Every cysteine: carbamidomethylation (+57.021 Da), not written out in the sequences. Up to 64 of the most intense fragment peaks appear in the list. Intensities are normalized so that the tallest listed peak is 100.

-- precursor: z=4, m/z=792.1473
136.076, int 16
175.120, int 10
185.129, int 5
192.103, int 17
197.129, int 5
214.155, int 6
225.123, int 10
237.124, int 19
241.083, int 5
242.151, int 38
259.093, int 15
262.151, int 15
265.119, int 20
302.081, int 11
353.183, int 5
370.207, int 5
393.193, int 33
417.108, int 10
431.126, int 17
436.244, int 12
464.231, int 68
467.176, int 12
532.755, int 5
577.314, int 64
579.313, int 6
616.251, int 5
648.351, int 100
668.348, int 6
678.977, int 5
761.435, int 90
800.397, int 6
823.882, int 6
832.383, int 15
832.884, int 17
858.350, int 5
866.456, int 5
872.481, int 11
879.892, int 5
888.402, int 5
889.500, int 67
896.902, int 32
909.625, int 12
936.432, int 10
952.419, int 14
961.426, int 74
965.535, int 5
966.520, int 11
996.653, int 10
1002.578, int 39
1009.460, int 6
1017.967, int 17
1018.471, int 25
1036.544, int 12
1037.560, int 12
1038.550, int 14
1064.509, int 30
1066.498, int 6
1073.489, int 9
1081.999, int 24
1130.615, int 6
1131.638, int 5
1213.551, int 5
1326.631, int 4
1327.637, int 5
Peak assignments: 136.08 immonium Y, 175.12 y1, 185.13 internal LA, 214.16 internal LQ-CO, 237.12 a2, 241.08 internal EE-H2O, 242.15 internal LQ, 259.09 internal EE, 262.15 y2, 265.12 b2, 370.21 internal QLQ, 393.19 y3, 436.24 y8-H2O++, 464.23 y4, 467.18 b4, 532.76 b9++, 577.31 y5, 648.35 y6, 761.44 y7, 832.38 b15++, 832.88 b15++ iso1, 889.50 y8, 896.90 b16++, 952.42 b17-H2O++, 961.43 b17++, 1002.58 y9, 1009.46 b18-NH3++, 1017.97 b18++, 1018.47 b18++ iso1, 1064.51 b9, 1073.49 b19-NH3++, 1082.00 b19++
Rank 1: YTSDLEQARPQTSGEEELQLQLALAMSR with an M+1 precursor
Match probability: 90%
PTMs: none | Share of listed intensity explained: 78% | Bonds covered: 16 of 27 | Taxon: Homo sapiens | Observed mass: 3164.560 Da (M+1 peak)

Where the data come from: The sample material stems from Homo sapiens. The proteins were cleaved with trypsin. Which fragmentation method? HCD.